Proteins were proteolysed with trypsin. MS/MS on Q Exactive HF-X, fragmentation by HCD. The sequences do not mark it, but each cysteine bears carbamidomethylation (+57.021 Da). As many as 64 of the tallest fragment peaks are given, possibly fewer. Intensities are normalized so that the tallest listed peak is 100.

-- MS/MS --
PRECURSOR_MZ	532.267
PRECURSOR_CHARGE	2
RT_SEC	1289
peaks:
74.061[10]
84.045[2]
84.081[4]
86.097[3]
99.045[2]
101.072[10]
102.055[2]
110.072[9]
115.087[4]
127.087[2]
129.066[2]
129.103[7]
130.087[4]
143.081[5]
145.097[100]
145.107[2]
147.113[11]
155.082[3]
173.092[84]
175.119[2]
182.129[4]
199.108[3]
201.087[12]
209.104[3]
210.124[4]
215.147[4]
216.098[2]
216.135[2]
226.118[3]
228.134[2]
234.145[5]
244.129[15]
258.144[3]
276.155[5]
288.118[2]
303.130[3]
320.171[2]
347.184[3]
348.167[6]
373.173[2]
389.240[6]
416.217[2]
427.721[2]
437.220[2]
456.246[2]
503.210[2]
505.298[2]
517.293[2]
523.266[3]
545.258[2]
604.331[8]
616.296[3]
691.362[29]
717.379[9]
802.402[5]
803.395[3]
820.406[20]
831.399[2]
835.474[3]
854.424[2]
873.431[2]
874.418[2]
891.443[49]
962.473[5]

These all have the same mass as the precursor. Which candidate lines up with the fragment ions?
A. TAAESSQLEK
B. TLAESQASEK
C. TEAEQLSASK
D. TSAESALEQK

A, sequence TAAESSQLEK. Looking at matched b and y ions, we get 12 for A, 3 for B, 4 for C and 3 for D.

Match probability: 0.99
Assigned peaks: 74.061 -> a1 | 84.045 -> imm. E-H2O | 84.081 -> imm. K-NH3 | 86.097 -> imm. L/I | 101.072 -> imm. Q | 102.055 -> imm. E | 115.087 -> int. AA-CO | 129.103 -> y1-H2O | 130.087 -> y1-NH3 | 143.081 -> int. AA | 145.097 -> a2 | 147.113 -> y1 | 155.082 -> b2-H2O | 173.092 -> b2 | 201.087 -> int. AE | 216.098 -> int. SQ | 216.135 -> a3 | 226.118 -> b3-H2O | 244.129 -> b3 | 258.144 -> y2-H2O | 276.155 -> y2 | 288.118 -> int. AES | 303.130 -> int. SSQ | 373.173 -> b4 | 389.240 -> y3 | 416.217 -> int. SSQL | 437.220 -> y8-H2O²⁺ | 517.293 -> y4 | 523.266 -> precursor-H2O²⁺ | 604.331 -> y5 | 691.362 -> y6 | 802.402 -> y7-H2O | 820.406 -> y7 | 873.431 -> y8-H2O | 874.418 -> y8-NH3 | 891.443 -> y8 | 962.473 -> y9